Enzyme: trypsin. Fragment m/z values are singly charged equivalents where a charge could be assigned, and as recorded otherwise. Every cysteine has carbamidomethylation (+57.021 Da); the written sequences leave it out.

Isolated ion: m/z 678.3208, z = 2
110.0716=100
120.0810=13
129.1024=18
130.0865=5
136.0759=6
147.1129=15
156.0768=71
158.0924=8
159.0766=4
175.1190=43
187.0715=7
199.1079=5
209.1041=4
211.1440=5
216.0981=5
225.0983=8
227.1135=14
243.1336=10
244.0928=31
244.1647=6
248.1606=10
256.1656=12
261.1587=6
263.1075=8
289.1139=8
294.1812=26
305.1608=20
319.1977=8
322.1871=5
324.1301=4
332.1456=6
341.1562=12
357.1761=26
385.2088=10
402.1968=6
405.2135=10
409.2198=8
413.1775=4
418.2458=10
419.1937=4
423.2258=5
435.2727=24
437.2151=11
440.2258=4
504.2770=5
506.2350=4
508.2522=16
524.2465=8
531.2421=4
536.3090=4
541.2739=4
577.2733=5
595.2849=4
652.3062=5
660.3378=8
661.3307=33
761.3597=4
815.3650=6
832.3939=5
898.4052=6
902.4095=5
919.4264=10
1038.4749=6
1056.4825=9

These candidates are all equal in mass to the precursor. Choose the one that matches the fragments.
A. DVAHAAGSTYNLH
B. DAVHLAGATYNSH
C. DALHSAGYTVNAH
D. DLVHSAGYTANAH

C. Matching the b and y ions to the spectrum gives 1 for A, 2 for B, 16 for C and 4 for D.

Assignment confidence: confident
Marked peaks: 110.07 = immonium H, 136.08 = immonium Y, 156.08 = y1+, 159.08 = a2+, 187.07 = b2+, 209.10 = y2-H2O+, 216.10 = internal SAG, 225.10 = internal HS, 227.11 = y2+, 322.19 = internal ALH, 324.13 = y3-NH3+, 341.16 = y3+, 409.22 = a4+, 437.22 = b4+, 440.23 = y4+, 506.24 = b5-H2O+, 508.25 = b10++, 524.25 = b5+, 541.27 = y5+, 577.27 = b6-H2O+, 595.28 = b6+, 652.31 = b7+, 761.36 = y7+, 815.37 = b8+, 832.39 = y8+, 898.41 = b9-H2O+, 902.41 = y9-NH3+, 919.43 = y9+, 1038.47 = y10-H2O+, 1056.48 = y10+